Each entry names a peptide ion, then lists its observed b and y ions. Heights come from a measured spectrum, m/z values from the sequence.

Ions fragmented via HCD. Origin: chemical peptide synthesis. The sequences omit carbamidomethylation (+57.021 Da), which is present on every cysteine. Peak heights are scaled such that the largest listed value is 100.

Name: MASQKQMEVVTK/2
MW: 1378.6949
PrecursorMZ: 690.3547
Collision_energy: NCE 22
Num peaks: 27
147.113 17 y1
203.085 17 b2
248.160 67 y2
290.117 8 b3
347.229 24 y3
418.175 16 b4
446.297 30 y4
481.771 5 y8(2+)
517.244 10 b9(2+)
545.800 18 y9(2+)
546.270 12 b5
566.778 9 b10(2+)
575.340 8 y5
589.316 100 y10(2+)
617.302 16 b11(2+)
624.834 24 y11(2+)
674.329 16 b6
706.380 19 y6
805.370 7 b7
834.439 39 y7
934.412 22 b8
962.534 26 y8
1033.480 26 b9
1090.593 7 y9
1132.549 44 b10
1177.625 16 y10
1233.597 18 b11

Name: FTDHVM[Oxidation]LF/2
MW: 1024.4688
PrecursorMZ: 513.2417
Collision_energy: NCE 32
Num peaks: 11
166.086 92 y1
249.123 5 b2
279.170 19 y2
300.642 10 b5(2+)
374.160 37 b6(2+)
501.209 26 b4
600.278 54 b5
747.313 100 b6
777.360 6 y6
860.397 22 b7
878.408 9 y7

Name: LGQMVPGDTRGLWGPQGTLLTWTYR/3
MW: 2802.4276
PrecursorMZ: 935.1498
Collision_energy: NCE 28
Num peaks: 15
175.119 1 y1
299.171 18 b3
430.212 8 b4
529.280 6 b5
726.357 3 y5
839.441 3 y6
952.525 1 y7
1003.534 18 y17(2+)
1053.573 1 y8
1089.558 3 y19(2+)
1110.594 3 y9
1138.085 100 y20(2+)
1187.619 11 y21(2+)
1253.139 6 y22(2+)
1392.727 1 y12

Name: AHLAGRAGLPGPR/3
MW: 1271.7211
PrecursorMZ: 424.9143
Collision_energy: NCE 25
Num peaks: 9
209.103 27 b2
213.627 2 y4(2+)
322.187 6 b3
424.248 2 b9(2+)
426.246 5 y4
440.759 4 y9(2+)
476.278 31 y10(2+)
532.820 100 y11(2+)
601.349 2 y12(2+)

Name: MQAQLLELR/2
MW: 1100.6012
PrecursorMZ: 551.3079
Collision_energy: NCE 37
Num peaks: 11
175.119 24 y1
260.106 41 b2
288.203 37 y2
331.143 12 b3
417.246 15 y3
459.202 2 b4
530.330 27 y4
643.414 31 y5
771.472 26 y6
842.509 100 y7
970.568 10 y8